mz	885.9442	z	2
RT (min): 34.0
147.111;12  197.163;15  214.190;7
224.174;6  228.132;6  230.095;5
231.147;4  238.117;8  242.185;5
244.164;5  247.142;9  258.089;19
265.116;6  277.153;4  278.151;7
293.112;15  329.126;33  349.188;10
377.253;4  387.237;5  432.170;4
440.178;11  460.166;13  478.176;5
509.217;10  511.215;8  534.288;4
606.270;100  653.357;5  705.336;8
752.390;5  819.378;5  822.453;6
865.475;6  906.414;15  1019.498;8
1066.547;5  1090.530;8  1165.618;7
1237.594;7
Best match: KIYEFALSNVPC[+57.0215]AMK (confidence 0.99)
Chemical formula: C80H127N19O22S2; Intensity explained: 84%; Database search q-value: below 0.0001; Organism: Flavobacterium johnsoniae; Precursor neutral mass: 1769.874 Da; Residues whose order the peaks leave open: K1-I2, Y3-E4
Fragment matches:
147.111;12(y1)  197.163;15(none)  214.190;7(a2)
224.174;6(b2-H2O)  228.132;6(none)  230.095;5(internal PC[+57.0215]-CO)
231.147;4(none)  238.117;8(none)  242.185;5(b2)
244.164;5(none)  247.142;9(none)  258.089;19(internal PC[+57.0215])
265.116;6(internal YE-CO)  277.153;4(internal IY)  278.151;7(y2)
293.112;15(internal YE)  329.126;33(internal PC[+57.0215]A)  349.188;10(y3)
377.253;4(a3)  387.237;5(b3-H2O)  432.170;4(none)
440.178;11(internal YEF)  460.166;13(internal PC[+57.0215]AM)  478.176;5(none)
509.217;10(y4)  511.215;8(internal YEFA)  534.288;4(b4)
606.270;100(y5)  653.357;5(none)  705.336;8(y6)
752.390;5(b6)  819.378;5(y7)  822.453;6(none)
865.475;6(b7)  906.414;15(y8)  1019.498;8(y9)
1066.547;5(b9)  1090.530;8(y10)  1165.618;7(b10)
1237.594;7(y11)

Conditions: Organism: Flavobacterium johnsoniae UW101. Sample details: strain: UW101; material: soluble fraction; extract: SDS-PAGE gel bands, trypsin digest. Digested with trypsin. Mass spectrometer used: Orbitrap Fusion Lumos.